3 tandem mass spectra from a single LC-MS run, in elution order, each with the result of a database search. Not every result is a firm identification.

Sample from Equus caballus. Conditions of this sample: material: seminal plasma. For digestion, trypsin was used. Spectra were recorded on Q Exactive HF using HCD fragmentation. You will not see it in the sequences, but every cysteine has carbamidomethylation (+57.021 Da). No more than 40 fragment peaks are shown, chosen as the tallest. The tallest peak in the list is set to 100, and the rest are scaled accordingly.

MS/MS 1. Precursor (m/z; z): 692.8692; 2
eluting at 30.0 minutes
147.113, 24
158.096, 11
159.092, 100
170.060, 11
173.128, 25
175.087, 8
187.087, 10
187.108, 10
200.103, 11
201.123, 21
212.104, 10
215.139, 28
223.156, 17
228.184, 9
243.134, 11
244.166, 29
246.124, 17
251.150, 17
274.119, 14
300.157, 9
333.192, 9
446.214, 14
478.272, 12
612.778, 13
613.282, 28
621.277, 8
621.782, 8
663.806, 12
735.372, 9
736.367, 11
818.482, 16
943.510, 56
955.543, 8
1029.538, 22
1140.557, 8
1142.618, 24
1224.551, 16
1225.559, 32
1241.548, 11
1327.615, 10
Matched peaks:
147.113: y1
215.139: a2
243.134: b2
943.510: y8
1142.618: y10
Putative IDs:
#1 EIAQPIQESLEK | 35%

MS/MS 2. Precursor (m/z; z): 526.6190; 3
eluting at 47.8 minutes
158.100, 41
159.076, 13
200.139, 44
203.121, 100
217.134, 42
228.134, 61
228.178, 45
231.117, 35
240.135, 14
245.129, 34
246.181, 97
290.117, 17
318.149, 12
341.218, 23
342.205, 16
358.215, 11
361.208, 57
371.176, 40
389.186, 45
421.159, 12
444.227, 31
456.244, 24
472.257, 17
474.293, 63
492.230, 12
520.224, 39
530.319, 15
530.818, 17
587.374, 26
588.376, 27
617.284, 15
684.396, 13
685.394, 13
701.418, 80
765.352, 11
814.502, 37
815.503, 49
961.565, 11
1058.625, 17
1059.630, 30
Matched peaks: none
Putative IDs: no confident match

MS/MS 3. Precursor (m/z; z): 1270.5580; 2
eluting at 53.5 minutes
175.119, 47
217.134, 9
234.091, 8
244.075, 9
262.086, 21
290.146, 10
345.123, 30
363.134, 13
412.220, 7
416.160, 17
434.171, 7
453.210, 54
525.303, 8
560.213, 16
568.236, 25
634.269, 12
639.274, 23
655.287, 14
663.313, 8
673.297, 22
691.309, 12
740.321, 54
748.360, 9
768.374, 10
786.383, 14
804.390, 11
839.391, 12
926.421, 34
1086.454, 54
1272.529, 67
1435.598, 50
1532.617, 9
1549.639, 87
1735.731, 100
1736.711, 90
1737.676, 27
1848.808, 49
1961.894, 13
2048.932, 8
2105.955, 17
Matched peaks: none
Putative IDs: none found
Some peaks fit a peptide that may have been co-isolated: CTTAGSLLWNYWCSVTADYDR (2+, m/z 1270.06): y1 175.119, b2 262.086, y2 290.146, b3 363.134, b4 434.171, y3 453.210, y4 568.236, y5 639.274, b7 691.309, y6 740.321, b8 804.390, y7 839.391, y8 926.421, y9 1086.454, y10 1272.529, y11 1435.598, y12 1549.639, y14 1848.808, y15 1961.894